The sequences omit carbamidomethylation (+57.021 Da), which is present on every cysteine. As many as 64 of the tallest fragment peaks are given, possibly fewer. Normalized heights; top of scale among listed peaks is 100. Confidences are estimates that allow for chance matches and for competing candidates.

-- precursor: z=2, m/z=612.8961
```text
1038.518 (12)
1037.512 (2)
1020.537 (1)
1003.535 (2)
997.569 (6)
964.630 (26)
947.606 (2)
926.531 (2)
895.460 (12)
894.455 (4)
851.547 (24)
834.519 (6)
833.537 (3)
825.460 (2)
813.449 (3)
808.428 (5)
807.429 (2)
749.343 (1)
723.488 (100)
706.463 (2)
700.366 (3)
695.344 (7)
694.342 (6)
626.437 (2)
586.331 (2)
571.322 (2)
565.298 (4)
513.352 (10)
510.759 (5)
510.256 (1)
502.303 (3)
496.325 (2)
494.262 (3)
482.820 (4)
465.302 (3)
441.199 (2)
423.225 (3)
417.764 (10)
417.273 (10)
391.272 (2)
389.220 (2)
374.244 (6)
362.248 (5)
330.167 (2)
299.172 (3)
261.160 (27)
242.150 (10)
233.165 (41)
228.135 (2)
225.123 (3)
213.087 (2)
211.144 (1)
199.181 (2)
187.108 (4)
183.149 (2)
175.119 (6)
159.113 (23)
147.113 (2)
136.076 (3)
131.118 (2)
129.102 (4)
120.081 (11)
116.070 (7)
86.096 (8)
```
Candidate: FIIQPLPLKR
Reliability: 99%
Elemental formula: C60H101N15O12
Precursor error: +1.8 ppm
Bond coverage: 6 of 9
Protein match: Beta-glucosidase-like sfr2 (KIW84_040807, A0A9D4X830)
Position in protein: 607-616
Organism: Pisum sativum
Neutral mass: 1223.778 Da
Identified fragments: 175.12 -> y1; 513.35 -> y4; 626.44 -> y5; 723.49 -> y6; 362.25 -> y6++; 851.55 -> y7; 964.63 -> y8; 482.82 -> y8++; 261.16 -> b2; 374.24 -> b3; 502.30 -> b4; 496.33 -> y4-NH3; 706.46 -> y6-NH3; 834.52 -> y7-NH3; 417.76 -> y7-NH3++; 947.61 -> y8-NH3; 233.17 -> a2; 183.15 -> PL-CO internal; 211.14 -> PL internal; 242.15 -> IQ internal; 86.10 -> immonium L/I; 120.08 -> immonium F

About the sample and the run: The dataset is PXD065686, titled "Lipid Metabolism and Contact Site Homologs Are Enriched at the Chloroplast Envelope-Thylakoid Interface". Source organism: Lathyrus oleraceus. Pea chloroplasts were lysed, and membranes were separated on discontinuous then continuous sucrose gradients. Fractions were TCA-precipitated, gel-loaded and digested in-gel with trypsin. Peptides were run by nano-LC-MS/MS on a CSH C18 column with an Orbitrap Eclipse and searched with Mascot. Proteins were subjected to digestion with trypsin. Source instrument: Orbitrap Eclipse.